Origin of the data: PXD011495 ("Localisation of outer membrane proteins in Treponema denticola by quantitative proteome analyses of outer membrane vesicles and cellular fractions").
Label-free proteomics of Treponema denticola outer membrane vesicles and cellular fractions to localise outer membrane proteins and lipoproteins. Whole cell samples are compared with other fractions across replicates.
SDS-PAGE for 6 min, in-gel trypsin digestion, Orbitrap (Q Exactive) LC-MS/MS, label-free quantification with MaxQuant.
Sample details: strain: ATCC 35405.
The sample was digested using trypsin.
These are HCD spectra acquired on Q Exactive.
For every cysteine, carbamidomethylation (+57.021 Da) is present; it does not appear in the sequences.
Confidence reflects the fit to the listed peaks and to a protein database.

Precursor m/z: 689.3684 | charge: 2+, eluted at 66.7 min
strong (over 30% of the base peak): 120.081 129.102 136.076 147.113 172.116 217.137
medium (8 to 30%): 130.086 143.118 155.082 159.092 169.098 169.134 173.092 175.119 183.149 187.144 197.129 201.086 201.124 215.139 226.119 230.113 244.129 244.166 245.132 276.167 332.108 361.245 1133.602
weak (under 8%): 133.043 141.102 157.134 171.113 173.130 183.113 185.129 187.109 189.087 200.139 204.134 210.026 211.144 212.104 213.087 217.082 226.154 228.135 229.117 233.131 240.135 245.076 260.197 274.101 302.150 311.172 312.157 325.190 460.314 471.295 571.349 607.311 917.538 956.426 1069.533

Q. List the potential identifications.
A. {"MISEDLTQVTLK": "very strong, 99%"}

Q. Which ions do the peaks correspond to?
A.
y1	147.113
y2	260.197
y3	361.245
y4	460.314
y8	917.538
y10	1133.602
b2	245.132
y1-H2O	129.102
y1-NH3	130.086
y5-NH3	571.349
a2	217.137
int SED	332.108

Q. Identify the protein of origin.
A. Membrane protein, putative (TDE_2704, Q73J72), residues 804 to 815.